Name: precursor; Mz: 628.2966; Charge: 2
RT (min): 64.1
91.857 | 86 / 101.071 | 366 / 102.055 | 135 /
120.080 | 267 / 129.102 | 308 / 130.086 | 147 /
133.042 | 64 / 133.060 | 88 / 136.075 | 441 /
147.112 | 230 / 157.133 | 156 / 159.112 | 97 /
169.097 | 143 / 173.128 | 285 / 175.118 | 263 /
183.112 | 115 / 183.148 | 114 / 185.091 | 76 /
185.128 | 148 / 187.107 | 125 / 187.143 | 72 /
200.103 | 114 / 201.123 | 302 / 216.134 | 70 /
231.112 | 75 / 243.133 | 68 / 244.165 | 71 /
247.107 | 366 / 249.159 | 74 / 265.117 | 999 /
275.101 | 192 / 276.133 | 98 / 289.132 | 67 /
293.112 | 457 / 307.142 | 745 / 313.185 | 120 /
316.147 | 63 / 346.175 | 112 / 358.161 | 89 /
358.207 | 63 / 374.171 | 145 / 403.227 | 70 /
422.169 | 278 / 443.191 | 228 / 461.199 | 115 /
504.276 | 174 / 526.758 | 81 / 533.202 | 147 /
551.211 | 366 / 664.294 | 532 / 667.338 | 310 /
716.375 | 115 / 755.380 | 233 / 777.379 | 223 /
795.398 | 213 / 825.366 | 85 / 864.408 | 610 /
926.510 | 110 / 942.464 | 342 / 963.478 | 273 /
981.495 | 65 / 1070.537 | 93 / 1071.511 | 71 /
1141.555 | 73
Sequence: EYVSLLEDC[Carbamidomethyl]K
Confidence: near certain
Other possibilities: n/a
Mods: carbamidomethylation on C9 | Formula: C54H86N12O20S | Matched intensity: 60% | Bonds covered: 8 of 9 | Source protein: Monothiol glutaredoxin-3 (GRX3, Q03835) | Protein positions: 100-109 | Species: Saccharomyces cerevisiae | Neutral mass: 1254.579 Da
Annotation: {"y1": 147.11, "y2": 307.14, "y3": 422.17, "y4": 551.21, "y5": 664.29, "y6": 777.38, "y7": 864.41, "y8": 963.48, "b2": 293.11, "y1-H2O": 129.10, "y1-NH3": 130.09, "y2-H2O": 289.13, "y4-H2O": 533.20, "b2-H2O": 275.10, "b3-H2O": 374.17, "b4-H2O": 461.20, "a1": 102.06, "a2": 265.12, "internal-VS-CO": 159.11, "internal-VS-H2O": 169.10, "internal-SL-CO": 173.13, "internal-SL-H2O": 183.11, "internal-VS": 187.11, "internal-SL": 201.12, "internal-LE": 243.13, "internal-LED": 358.16, "imm. C(cam)": 133.04, "imm. Y": 136.08}

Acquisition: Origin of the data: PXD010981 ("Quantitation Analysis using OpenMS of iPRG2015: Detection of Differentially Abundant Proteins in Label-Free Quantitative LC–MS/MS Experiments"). Source organism: Saccharomyces cerevisiae. Recorded for this sample: strain: S288c (ATCC 204508); material: tryptic digest of whole cells with spiked-in protein digests; spike-in mixture: sample 1. Protease for the digest: trypsin. Data were collected with HCD fragmentation on Q Exactive.